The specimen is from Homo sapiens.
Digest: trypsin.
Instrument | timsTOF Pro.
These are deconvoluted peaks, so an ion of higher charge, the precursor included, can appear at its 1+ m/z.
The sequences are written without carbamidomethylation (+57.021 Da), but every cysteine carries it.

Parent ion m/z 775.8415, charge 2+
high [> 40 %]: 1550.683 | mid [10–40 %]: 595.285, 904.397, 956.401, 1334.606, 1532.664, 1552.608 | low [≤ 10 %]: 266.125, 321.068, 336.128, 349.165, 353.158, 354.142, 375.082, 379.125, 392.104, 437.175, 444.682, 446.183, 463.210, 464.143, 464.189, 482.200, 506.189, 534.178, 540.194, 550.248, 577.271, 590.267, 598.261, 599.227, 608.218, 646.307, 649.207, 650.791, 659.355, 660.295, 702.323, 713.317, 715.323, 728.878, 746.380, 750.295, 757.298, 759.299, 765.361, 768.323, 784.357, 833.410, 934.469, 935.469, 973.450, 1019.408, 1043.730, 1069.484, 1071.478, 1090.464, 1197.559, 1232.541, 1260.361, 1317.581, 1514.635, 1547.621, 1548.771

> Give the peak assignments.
{"463.210": "y4", "550.248": "y5 +S", "713.317": "y6 +Y", "784.357": "y7 +A", "956.401": "y9 +GD", "1069.484": "y10 +I", "1197.559": "y11 +Q", "1334.606": "y12 +H", "354.142": "b3 +ESH", "482.200": "b4 +Q", "595.285": "b5 +I", "446.183": "y4-NH3", "590.267": "y11-H2O^2", "1317.581": "y12-NH3", "702.323": "y13-H2O^2", "336.128": "b3-H2O", "464.189": "b4-H2O", "577.271": "b5-H2O", "750.295": "b7-NH3", "1550.683": "p", "353.158": "int SHQ"}

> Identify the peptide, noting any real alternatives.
{"ESHQIGDAYSNSDK": "very strong"}

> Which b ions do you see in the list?
b3, b4 and b5.

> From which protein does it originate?
Fin bud initiation factor homolog (FIBIN, Q8TAL6), residues 122 to 135.

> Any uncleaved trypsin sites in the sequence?
Missed sites: 0.